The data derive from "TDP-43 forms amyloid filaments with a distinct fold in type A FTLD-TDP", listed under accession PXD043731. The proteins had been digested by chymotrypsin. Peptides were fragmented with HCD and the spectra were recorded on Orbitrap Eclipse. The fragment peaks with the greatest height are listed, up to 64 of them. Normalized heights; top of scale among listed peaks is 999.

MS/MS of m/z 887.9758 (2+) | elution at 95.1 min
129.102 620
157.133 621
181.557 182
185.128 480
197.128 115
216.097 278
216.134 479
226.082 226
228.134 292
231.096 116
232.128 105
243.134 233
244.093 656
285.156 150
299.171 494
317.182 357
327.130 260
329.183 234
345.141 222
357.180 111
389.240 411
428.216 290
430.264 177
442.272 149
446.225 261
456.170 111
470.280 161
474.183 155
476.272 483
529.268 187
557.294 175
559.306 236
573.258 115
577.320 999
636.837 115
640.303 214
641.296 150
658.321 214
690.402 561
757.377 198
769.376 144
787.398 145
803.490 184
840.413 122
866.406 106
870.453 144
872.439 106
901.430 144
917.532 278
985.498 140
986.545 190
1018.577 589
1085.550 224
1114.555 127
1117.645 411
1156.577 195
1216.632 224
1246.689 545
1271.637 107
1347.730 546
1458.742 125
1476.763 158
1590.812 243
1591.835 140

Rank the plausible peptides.
ALNETEVTNIITSKEL 99%

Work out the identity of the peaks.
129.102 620 unknown
157.133 621 a2
181.557 182 unknown
185.128 480 b2
197.128 115 unknown
216.097 278 int. TN
216.134 479 int. SK
226.082 226 int. NE-H2O
228.134 292 int. LN
231.096 116 int. ET
232.128 105 unknown
243.134 233 y2-H2O
244.093 656 int. NE
285.156 150 unknown
299.171 494 b3
317.182 357 int. TSK
327.130 260 int. NET-H2O
329.183 234 int. TNI
345.141 222 int. NET
357.180 111 int. LNE
389.240 411 y3
428.216 290 b4
430.264 177 int. ITSK
442.272 149 unknown
446.225 261 int. TSKE
456.170 111 unknown
470.280 161 unknown
474.183 155 int. NETE
476.272 483 y4
529.268 187 b5
557.294 175 unknown
559.306 236 y5-H2O
573.258 115 unknown
577.320 999 y5
636.837 115 unknown
640.303 214 b6-H2O
641.296 150 unknown
658.321 214 unknown
690.402 561 y6
757.377 198 b7
769.376 144 unknown
787.398 145 y14-NH3 2+
803.490 184 y7
840.413 122 b8-H2O
866.406 106 unknown
870.453 144 unknown
872.439 106 unknown
901.430 144 unknown
917.532 278 y8
985.498 140 unknown
986.545 190 unknown
1018.577 589 y9
1085.550 224 b10
1114.555 127 unknown
1117.645 411 y10
1156.577 195 unknown
1216.632 224 unknown
1246.689 545 y11
1271.637 107 unknown
1347.730 546 y12
1458.742 125 unknown
1476.763 158 y13
1590.812 243 y14
1591.835 140 unknown

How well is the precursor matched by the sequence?
Error in ppm: +0.6 (calculated m/z 887.9753).

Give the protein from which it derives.
Fatty acid CoA ligase Acsl3 (ACSL3, O95573), residues 201 to 216.

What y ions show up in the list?
y3, y4, y5, y6, y7, y8, y9, y10, y11, y12, y13 and y14.

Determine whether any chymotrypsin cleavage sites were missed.
Cleavage did not occur after L2; the total is 1.